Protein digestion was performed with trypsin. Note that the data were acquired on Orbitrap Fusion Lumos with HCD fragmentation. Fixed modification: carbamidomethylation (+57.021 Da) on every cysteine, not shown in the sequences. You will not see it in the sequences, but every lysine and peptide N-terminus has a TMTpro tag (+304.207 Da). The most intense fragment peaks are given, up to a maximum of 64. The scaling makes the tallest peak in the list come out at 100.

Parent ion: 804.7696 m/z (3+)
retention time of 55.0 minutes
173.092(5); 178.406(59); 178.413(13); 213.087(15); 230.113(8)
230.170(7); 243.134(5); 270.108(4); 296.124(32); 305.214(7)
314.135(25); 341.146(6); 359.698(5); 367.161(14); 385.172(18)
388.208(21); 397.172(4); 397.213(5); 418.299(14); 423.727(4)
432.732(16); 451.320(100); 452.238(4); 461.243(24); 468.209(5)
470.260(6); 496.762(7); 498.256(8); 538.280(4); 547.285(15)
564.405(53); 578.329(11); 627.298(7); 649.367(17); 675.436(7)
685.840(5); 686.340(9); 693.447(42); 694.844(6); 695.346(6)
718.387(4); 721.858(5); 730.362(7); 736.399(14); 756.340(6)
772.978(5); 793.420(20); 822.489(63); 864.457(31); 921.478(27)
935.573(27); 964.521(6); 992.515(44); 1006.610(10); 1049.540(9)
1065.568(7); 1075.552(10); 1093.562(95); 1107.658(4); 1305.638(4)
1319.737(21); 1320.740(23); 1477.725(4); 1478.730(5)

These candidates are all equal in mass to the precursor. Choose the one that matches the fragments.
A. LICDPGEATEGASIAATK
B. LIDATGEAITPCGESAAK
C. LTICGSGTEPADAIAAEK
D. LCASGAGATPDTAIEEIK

LCASGAGATPDTAIEEIK, choice D. A count of matched b and y ions gives 2 for A, 2 for B, 2 for C and 19 for D.

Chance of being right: 99%
Peaks accounted for:
y1 451.320
b9 1093.562
y4 822.489
y2 564.405
b8 992.515
y3 693.447
int. TPD-H2O 296.124
b6 864.457
y5 935.573
b7 921.478
int. TPD 314.135
y9 iso1 1320.740
y9 1319.737
b5 793.420
int. ATPD 385.172
b3 649.367
int. PD 213.087
b1 418.299
b4 736.399
b2 578.329
b9-H2O 1075.552
y6 1006.610
int. PDTAI 498.256
int. GAT 230.113
int. PDTAIE 627.298
intact tag 305.214
a9 1065.568
y3-H2O 675.436
a8 964.521
int. IE 243.134
int. AT 173.092
b13 iso1 1478.730
b11 1305.638
y7 1107.658
b13 1477.725
b4-H2O 718.387